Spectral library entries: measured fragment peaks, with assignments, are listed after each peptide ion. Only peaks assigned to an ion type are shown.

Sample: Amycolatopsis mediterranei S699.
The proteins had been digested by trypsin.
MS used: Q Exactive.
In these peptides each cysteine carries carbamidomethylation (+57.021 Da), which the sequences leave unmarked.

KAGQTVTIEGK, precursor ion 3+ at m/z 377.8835
84.045 (14.8) [imm. E-H2O]; 84.081 (62.6) [imm. K-NH3]; 86.097 (100.0) [imm. L/I];
101.071 (7.3) [imm. Q]; 102.055 (7.1) [imm. E]; 129.102 (40.1) [y1-H2O+];
130.086 (7.2) [y1-NH3+]; 147.113 (12.0) [y1+]; 186.123 (8.1) [y2-H2O+];
204.134 (39.4) [y2+]; 234.630 (5.5) [b5-H2O++]; 315.165 (32.5) [y3-H2O+];
333.176 (24.1) [y3+]; 368.192 (6.1) [b4-NH3+]; 446.260 (10.0) [y4+];
468.255 (21.1) [b5-H2O+]; 486.266 (19.8) [b5+]; 547.308 (36.5) [y5+]
Estimated confidence: 0.99

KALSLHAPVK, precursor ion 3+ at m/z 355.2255
74.061 (3.8) [y1++]; 84.081 (100.0) [imm. K-NH3]; 86.097 (49.4) [imm. L/I];
110.071 (50.4) [imm. H]; 129.102 (40.8) [y1-H2O+]; 130.086 (19.9) [y1-NH3+];
141.102 (3.9) [internal-AP-CO]; 147.113 (22.5) [y1+]; 157.133 (15.8) [internal-AL-CO];
169.097 (4.6) [internal-AP]; 169.133 (10.5) [internal-PV-CO]; 173.128 (3.6) [internal-LS-CO];
183.113 (4.4) [b2-NH3+]; 185.128 (5.8) [internal-AL]; 197.128 (8.9) [internal-PV];
201.123 (3.1) [internal-LS]; 209.103 (4.8) [internal-HA]; 246.181 (4.5) [y2+];
251.150 (2.8) [internal-LH]; 272.163 (3.0) [internal-ALS]; 276.168 (6.8) [y5++];
317.189 (10.1) [b6-NH3++]; 325.702 (8.0) [b6++]; 338.181 (3.6) [internal-SLH];
343.236 (9.4) [y3+]; 349.549 (3.7) [parent-NH3+++]; 352.708 (7.6) [b7-NH3++];
361.222 (4.9) [b7++]; 376.229 (5.2) [y7++]; 383.230 (2.8) [b4-NH3+];
409.219 (5.6) [internal-SLHA]; 414.271 (14.6) [y4+]; 432.770 (3.3) [y8++];
468.284 (5.4) [y9++]; 496.314 (5.0) [b5-NH3+]; 513.339 (7.0) [b5+];
551.325 (6.6) [y5+]; 704.405 (2.9) [b7-NH3+]; 721.429 (4.7) [b7+];
751.446 (10.0) [y7+]
Estimated confidence: 0.99